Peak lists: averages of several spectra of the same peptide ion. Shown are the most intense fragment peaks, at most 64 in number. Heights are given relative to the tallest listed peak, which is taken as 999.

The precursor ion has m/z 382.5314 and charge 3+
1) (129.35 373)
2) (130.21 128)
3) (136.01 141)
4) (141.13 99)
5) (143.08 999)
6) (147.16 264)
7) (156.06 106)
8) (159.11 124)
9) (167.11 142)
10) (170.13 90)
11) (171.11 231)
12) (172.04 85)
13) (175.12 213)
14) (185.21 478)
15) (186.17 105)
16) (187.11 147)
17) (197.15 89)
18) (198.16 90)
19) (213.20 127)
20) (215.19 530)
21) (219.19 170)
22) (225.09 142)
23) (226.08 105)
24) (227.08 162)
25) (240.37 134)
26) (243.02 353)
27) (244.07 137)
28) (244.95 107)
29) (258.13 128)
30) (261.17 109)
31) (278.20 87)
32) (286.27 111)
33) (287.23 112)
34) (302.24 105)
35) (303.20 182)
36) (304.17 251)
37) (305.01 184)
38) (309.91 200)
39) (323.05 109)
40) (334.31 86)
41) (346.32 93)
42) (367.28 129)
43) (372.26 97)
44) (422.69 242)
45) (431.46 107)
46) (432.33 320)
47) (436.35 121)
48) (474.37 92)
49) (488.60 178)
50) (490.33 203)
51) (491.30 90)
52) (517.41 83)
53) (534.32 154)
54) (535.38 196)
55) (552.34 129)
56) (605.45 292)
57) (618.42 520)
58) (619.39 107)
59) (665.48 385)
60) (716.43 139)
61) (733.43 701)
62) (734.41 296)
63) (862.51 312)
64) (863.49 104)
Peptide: AVLEDGEERK (prob. 0.99)
PTMs: none
Elemental formula: C47H80N14O19
Monoisotopic mass: 1144.5724 Da
Matched intensity: 37%
Cleavages seen: 7 of 9
Order not fixed by the main ion series: A1-V2, G6-E7
Labelled peaks:
a2: 143.08
y6: 733.43
y5: 618.42
y3: 432.33
y7: 862.51
y6 13C: 734.41
y1: 147.16
b2: 171.11
y5++: 309.91
y2: 303.20
y8++: 488.60
y6++: 367.28
y2-NH3: 286.27
y5 13C: 619.39
y7 13C: 863.49

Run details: The sample was obtained from Zea mays. The spectra were recorded with HCD fragmentation. Fragment tolerance: 0.5 m/z.